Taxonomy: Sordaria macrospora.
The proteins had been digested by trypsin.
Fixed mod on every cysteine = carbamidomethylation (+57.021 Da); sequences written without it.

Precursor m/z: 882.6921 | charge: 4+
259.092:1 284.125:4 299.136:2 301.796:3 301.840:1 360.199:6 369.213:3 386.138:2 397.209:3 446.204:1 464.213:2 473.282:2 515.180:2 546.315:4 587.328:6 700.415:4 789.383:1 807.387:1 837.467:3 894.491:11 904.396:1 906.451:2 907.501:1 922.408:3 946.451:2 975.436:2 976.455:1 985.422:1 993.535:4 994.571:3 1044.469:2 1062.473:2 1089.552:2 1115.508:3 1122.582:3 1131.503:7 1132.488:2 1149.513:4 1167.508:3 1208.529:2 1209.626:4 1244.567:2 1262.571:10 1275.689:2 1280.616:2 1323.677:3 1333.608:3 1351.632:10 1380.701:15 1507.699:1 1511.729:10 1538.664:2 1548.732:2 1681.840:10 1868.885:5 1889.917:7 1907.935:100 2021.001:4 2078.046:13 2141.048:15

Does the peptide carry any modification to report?
Modifications to report: none.

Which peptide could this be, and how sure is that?
SATGFTELDASSLAVGLPEGLMGNSEVGHLNIGAGR
Match confidence: 99%

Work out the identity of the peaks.
284.13 (internal PEG), 299.14 (b4-H2O), 360.20 (y4), 397.21 (internal GLPE), 446.20 (b5-H2O), 464.21 (b5), 473.28 (y5), 587.33 (y6), 700.42 (y7), 789.38 (b8-H2O), 807.39 (b8), 837.47 (y8), 894.49 (y9), 904.40 (b9-H2O), 922.41 (b9), 975.44 (b10-H2O), 1062.47 (b11-H2O), 1122.58 (y11), 1149.51 (b12-H2O), 1167.51 (b12), 1209.63 (y12), 1262.57 (b13-H2O), 1280.62 (b13), 1323.68 (y13), 1333.61 (b14-H2O), 1351.63 (b14), 1380.70 (y14), 1507.70 (b16), 1511.73 (y15), 1681.84 (y17), 1889.92 (y19-H2O), 1907.94 (y19), 2021.00 (y20), 2078.05 (y21)